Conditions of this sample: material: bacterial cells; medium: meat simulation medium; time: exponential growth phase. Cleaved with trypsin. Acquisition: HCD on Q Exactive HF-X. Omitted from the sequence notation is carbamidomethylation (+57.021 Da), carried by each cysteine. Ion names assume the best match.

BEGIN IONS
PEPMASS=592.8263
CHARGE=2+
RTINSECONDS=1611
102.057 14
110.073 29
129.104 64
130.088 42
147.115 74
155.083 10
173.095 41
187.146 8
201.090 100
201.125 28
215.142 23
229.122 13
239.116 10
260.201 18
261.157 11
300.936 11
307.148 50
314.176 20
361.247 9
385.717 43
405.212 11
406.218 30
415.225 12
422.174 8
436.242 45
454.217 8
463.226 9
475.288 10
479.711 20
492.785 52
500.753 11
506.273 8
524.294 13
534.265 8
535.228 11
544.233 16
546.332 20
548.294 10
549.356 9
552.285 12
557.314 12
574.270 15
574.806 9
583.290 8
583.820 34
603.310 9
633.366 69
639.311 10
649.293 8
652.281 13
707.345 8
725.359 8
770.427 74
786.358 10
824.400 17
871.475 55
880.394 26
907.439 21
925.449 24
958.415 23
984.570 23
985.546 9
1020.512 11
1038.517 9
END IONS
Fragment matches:
- 201.09: b2+
- 147.12: y1+
- 770.43: y7+
- 633.37: y6+
- 129.10: y1-H2O+
- 871.48: y8+
- 492.79: y9++
- 436.24: y8++
- 385.72: y7++
- 130.09: y1-NH3+
- 173.10: a2+
- 583.82: p-H2O++
- 110.07: imm. H
- 925.45: b9+
- 215.14: internal LT
- 984.57: y9+
- 907.44: b9-H2O+
- 314.18: b3+
- 546.33: y5+
- 260.20: y2+
- 824.40: b8+
- 102.06: imm. E
- 524.29: a5+
- 415.23: b4+
- 552.29: b5+
- 239.12: internal TH
- 463.23: b9++
- 361.25: y3+
- 187.15: internal LT-CO
Top hit: AELTHSANTLK - near certain
Precursor mass error: +15.5 ppm; Backbone bonds with an ion: 8 of 10; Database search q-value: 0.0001; Taxon: Brochothrix thermosphacta; Precursor neutral mass: 1183.638 Da